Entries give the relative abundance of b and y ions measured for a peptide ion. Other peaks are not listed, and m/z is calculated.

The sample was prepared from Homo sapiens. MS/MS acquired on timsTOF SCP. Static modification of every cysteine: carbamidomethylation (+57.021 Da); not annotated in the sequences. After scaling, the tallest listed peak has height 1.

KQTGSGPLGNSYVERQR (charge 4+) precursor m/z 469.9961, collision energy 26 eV
```text
415.230 <0.545> b4
469.246 <0.744> y7²⁺
554.778 <0.776> y9²⁺
559.283 <0.718> b6
588.321 <0.506> y4
611.320 <0.814> y10²⁺
659.847 <0.423> y11²⁺
760.384 <0.942> y14²⁺
810.908 <1.000> y15²⁺
```

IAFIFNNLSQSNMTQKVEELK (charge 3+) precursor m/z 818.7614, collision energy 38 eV
```text
332.197 <1.000> b3
445.281 <0.336> b4
592.349 <0.212> b5
653.837 <0.500> y11²⁺
761.383 <0.442> y13²⁺
820.435 <0.043> b7
931.967 <0.529> y16²⁺
933.519 <0.048> b8
974.552 <0.091> y8
1005.502 <0.375> y17²⁺
1062.044 <0.365> y18²⁺
1105.592 <0.341> y9
```

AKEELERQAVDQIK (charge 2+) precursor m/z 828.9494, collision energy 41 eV
```text
388.255 <0.522> y3
458.225 <1.000> b4
503.282 <0.985> y4
571.309 <0.228> b5
673.388 <0.404> y6
700.351 <0.779> b6
801.446 <0.360> y7
957.548 <0.684> y8
1055.548 <0.544> b9
1154.616 <0.375> b10
1269.643 <0.074> b11
1397.702 <0.404> b12
```

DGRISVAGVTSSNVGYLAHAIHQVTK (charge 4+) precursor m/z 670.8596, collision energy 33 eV
```text
314.674 <0.285> b6²⁺
329.157 <0.136> b3
347.229 <0.407> y3
350.193 <0.401> b7²⁺
378.704 <0.957> b8²⁺
428.238 <0.424> b9²⁺
442.241 <0.344> b4
467.267 <0.427> y8²⁺
475.287 <0.314> y4
478.762 <0.546> b10²⁺
522.278 <0.169> b11²⁺
529.273 <0.295> b5
559.327 <0.311> y10²⁺
612.346 <0.202> y5
628.341 <0.258> b6
640.859 <0.308> y11²⁺
669.370 <1.000> y12²⁺
672.349 <0.324> b14²⁺
699.378 <0.354> b7
718.904 <0.391> y13²⁺
725.430 <0.185> y6
756.400 <0.758> b8
775.926 <0.358> y14²⁺
796.468 <0.179> y7
819.442 <0.142> y15²⁺
855.468 <0.556> b9
862.958 <0.351> y16²⁺
913.481 <0.265> y17²⁺
933.526 <0.281> y8
956.516 <0.507> b10
963.016 <0.295> y18²⁺
991.526 <0.281> y19²⁺
1004.564 <0.245> y9
1043.548 <0.229> b11
1076.579 <0.113> y21²⁺
1117.648 <0.195> y10
1130.580 <0.298> b12
1244.623 <0.229> b13
1337.732 <0.229> y12
```

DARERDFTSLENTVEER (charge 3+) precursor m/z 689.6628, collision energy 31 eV
```text
304.162 <0.473> y2
372.175 <1.000> b6²⁺
532.273 <0.453> y4
596.291 <0.606> b10²⁺
633.320 <0.573> y5
660.813 <0.840> b11²⁺
747.363 <0.433> y6
798.387 <0.854> y13²⁺
876.406 <0.573> y7
882.413 <0.413> b15²⁺
946.935 <0.747> b16²⁺
989.490 <0.760> y8
```

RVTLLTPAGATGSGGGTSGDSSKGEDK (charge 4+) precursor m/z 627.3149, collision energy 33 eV
```text
256.177 <0.344> b2
262.140 <0.262> y2
342.724 <0.347> b6²⁺
426.769 <0.319> b8²⁺
433.199 <0.300> y8²⁺
448.204 <0.231> y4
455.279 <0.147> b9²⁺
461.709 <0.709> y9²⁺
470.309 <0.384> b4
505.225 <0.184> y10²⁺
555.749 <0.422> y11²⁺
583.393 <0.228> b5
612.771 <0.484> y13²⁺
641.281 <0.384> y14²⁺
663.331 <0.400> y6
670.370 <0.628> b15²⁺
684.440 <1.000> b6
684.797 <0.262> y15²⁺
713.308 <0.188> y16²⁺
750.363 <0.372> y7
763.832 <0.337> y17²⁺
827.861 <0.403> y19²⁺
852.530 <0.222> b8
863.380 <0.281> y20²⁺
865.390 <0.162> y8
909.552 <0.278> b9
911.906 <0.288> y21²⁺
922.411 <0.238> y9
980.589 <0.094> b10
1009.443 <0.144> y10
1167.512 <0.178> y12
1425.609 <0.128> y16
```

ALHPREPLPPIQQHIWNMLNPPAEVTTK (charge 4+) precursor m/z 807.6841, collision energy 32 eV
```text
421.735 <0.746> y8²⁺
448.277 <0.345> y4
457.764 <0.870> b8²⁺
478.756 <0.796> y9²⁺
506.290 <0.638> b9²⁺
575.341 <0.780> b5
648.356 <0.328> y6
745.409 <0.119> y7
807.421 <0.638> y14²⁺
807.947 <0.780> b14²⁺
842.462 <1.000> y8
914.521 <0.305> b8
939.980 <0.107> y16²⁺
956.505 <0.141> y9
957.529 <0.520> b16²⁺
1011.573 <0.497> b9
1014.550 <0.503> b17²⁺
1080.070 <0.271> b18²⁺
1136.612 <0.678> b19²⁺
1157.604 <0.582> y20²⁺
1193.634 <0.333> b20²⁺
```

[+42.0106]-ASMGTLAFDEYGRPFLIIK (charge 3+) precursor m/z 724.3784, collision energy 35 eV
```text
260.197 <0.365> y2
332.127 <0.224> b3
373.281 <0.240> y3
389.149 <0.168> b4
490.197 <0.202> b5
553.840 <0.150> y9²⁺
603.281 <0.170> b6
618.361 <0.359> y10²⁺
674.318 <0.233> b7
675.874 <0.200> y11²⁺
730.486 <0.114> y6
749.409 <0.579> y12²⁺
784.927 <1.000> y13²⁺
841.469 <0.419> y14²⁺
891.993 <0.363> y15²⁺
920.504 <0.755> y16²⁺
986.024 <0.211> y17²⁺
1029.540 <0.269> y18²⁺
1106.672 <0.202> y9
```